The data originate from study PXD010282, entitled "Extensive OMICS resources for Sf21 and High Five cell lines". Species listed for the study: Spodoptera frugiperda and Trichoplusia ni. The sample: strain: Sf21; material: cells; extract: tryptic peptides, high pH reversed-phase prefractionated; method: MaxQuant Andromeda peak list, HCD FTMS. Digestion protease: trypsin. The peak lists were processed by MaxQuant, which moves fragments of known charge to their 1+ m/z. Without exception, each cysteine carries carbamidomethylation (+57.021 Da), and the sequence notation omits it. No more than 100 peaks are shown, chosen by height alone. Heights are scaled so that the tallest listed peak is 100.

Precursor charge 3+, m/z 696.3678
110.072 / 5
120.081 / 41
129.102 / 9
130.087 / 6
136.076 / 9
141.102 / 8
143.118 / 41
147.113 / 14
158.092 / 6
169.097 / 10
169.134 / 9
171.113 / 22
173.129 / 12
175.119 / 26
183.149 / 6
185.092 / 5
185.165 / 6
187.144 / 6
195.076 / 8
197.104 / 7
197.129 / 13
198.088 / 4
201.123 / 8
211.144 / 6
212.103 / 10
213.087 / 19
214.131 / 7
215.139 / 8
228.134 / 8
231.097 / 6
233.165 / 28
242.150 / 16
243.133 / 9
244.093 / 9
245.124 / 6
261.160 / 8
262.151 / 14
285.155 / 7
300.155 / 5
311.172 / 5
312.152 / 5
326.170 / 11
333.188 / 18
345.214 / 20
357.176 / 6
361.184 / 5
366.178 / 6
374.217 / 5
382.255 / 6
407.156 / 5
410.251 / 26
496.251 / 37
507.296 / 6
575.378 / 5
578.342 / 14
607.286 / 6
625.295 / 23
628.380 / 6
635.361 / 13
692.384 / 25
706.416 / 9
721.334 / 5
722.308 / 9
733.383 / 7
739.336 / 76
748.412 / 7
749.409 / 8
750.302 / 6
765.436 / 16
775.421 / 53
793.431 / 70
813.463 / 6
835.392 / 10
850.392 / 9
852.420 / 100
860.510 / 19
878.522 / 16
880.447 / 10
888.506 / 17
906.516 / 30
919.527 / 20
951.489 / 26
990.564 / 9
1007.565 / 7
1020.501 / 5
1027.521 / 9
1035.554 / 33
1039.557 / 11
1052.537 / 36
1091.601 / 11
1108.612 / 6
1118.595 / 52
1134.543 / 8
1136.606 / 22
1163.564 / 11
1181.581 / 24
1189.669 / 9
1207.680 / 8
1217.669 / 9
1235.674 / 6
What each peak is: 175.119: y1 +R, 262.151: y2 +S, 333.188: y3 +A, 496.251: y4 +Y, 625.295: y5 +E, 739.336: y6 +N, 852.420: y7 +L, 951.489: y8 +V, 1052.537: y9 +T, 1181.581: y10 +E, 214.131: b2 +GR, 410.251: b4 +PV, 578.342: b6 +PA, 635.361: b7 +G, 692.384: b8 +G, 793.431: b9 +T, 906.516: b10 +L, 1035.554: b11 +E, 1136.606: b12 +T, 1235.674: b13 +V, 158.092: y1-NH3, 245.124: y2-NH3, 607.286: y5-H2O, 722.308: y6-NH3, 835.392: y7-NH3, 1163.564: y10-H2O, 880.447: y17-NH3^2, 197.104: b2-NH3, 775.421: b9-H2O, 888.506: b10-H2O, 1118.595: b12-H2O, 1217.669: b13-H2O, 382.255: a4, 765.436: a9, 878.522: a10, 1007.565: a11, 1108.612: a12, 1207.680: a13, 141.102: int(PA-CO), 169.097: int(PA), 169.134: int(PV-CO), 173.129: int(TV-CO), 187.144: int(TL-CO), 197.129: int(PV), 201.123: int(TV), 213.087: int(ET-H2O), 215.139: int(TL), 228.134: int(LN), 231.097: int(ET), 243.133: int(LE), 244.093: int(NE), 357.176: int(LNE), 407.156: int(NEY), 136.076: imm(Y)
Best hit: GRPVPAGGTLETVLNEYASR (near certain)
Molecular formula: C90H147N27O30 | Calculated monoisotopic mass: 2086.0807 Da | Precursor mass error: +0.4 ppm | Intensity explained: 68% | Precursor neutral mass: 2086.082 Da | Order taken from the database: G1-R2, P3-V4, P5-A6